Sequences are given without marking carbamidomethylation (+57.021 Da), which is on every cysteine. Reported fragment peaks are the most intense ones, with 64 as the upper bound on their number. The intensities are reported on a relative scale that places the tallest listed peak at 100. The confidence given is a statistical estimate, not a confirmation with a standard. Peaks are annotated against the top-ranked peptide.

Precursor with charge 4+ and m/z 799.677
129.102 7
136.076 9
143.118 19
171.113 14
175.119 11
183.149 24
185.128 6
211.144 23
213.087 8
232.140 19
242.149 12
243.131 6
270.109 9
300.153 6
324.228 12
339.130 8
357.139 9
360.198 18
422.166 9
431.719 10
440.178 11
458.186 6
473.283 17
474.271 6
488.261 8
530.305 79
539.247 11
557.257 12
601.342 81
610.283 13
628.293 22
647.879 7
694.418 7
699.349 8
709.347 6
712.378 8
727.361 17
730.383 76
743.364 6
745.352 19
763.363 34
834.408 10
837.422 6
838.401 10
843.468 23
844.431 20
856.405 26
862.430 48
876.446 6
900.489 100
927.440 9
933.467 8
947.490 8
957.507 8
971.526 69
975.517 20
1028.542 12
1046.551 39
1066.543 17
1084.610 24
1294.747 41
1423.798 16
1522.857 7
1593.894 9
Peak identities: 175.119 [y1 +R], 232.140 [y2 +G], 360.198 [y3 +Q], 473.283 [y4 +L], 530.305 [y5 +G], 601.342 [y6 +A], 730.383 [y7 +E], 843.468 [y8 +L], 900.489 [y9 +G], 971.526 [y10 +A], 1084.610 [y11 +L], 1294.747 [y13 +PL], 647.879 [y13²⁺], 1423.798 [y14 +E], 1522.857 [y15 +V], 1593.894 [y16 +A], 763.363 [b7], 862.430 [b8 +V], 431.719 [b8²⁺], 975.517 [b9 +L], 488.261 [b9²⁺], 1046.551 [b10 +A], 837.422 [b17²⁺], 712.378 [y7-H2O], 745.352 [b7-H2O], 957.507 [b9-H2O], 1028.542 [b10-H2O], 743.364 [b15-H2O²⁺], 143.118 [internal-VA-CO], 171.113 [internal-VA], 183.149 [internal-PL-CO], 185.128 [internal-LA], 211.144 [internal-PL], 213.087 [internal-PD], 242.149 [internal-LQ], 270.109 [internal-PDG], 300.153 [internal-AVE], 324.228 [internal-PLL], 357.139 [internal-PDGS], 458.186 [internal-PDGST], 557.257 [internal-PDGSTV], 136.076 [imm Y]
Putative peptide: EGKEYGVVLAPDGSTVAVEPLLAGLEAGLQGR (99%)
Molecular formula: C141H231N37O47
Calculated monoisotopic mass: 3194.6823 Da
Bonds covered: 19 of 31
Source protein: N-acetylmuramoyl-L-alanine amidase (PGLYRP2, Q96PD5)
Species: Homo sapiens
Order not fixed by the main ion series: E1-V7, P11-V16, P20-L21

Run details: The sample under study is from Homo sapiens. Experimental condition: material: urine; method: Orbitrap Exploris 480, FAIMS 3 compensation voltages, 180 min gradient. enzyme=trypsin. Fragmentation by HCD.